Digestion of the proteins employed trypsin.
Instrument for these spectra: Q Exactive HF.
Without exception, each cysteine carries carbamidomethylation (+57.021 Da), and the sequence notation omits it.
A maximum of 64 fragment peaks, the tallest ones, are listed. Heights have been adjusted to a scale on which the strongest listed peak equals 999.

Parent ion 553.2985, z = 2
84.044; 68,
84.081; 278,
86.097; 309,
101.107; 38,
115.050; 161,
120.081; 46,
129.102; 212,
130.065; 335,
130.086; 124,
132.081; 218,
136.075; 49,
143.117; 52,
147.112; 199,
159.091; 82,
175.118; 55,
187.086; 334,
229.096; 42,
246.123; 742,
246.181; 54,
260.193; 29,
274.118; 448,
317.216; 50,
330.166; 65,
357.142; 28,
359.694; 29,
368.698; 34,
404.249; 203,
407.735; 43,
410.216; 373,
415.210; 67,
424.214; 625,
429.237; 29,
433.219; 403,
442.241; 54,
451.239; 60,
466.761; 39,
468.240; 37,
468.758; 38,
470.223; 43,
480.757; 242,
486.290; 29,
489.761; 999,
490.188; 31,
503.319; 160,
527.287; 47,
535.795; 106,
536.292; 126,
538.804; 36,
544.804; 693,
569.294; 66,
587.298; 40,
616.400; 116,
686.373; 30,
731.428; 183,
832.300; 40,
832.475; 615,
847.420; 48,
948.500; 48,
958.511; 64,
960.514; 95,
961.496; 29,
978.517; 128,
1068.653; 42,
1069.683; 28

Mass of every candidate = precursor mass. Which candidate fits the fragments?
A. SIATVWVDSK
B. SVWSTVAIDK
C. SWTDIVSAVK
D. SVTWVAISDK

Answer: C

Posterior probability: 0.99
What each peak is:
  84.08 imm(K-NH3)
  86.10 imm(L/I)
  101.11 imm(K)
  129.10 y1-H2O+
  130.09 y1-NH3+
  147.11 y1+
  159.09 imm(W)
  246.12 a2+
  246.18 y2+
  274.12 b2+
  317.22 y3+
  330.17 TDI internal
  404.25 y4+
  407.74 y8-H2O++
  429.24 TDIV internal
  486.29 y5-NH3+
  490.19 b4+
  503.32 y5+
  616.40 y6+
  731.43 y7+
  832.48 y8+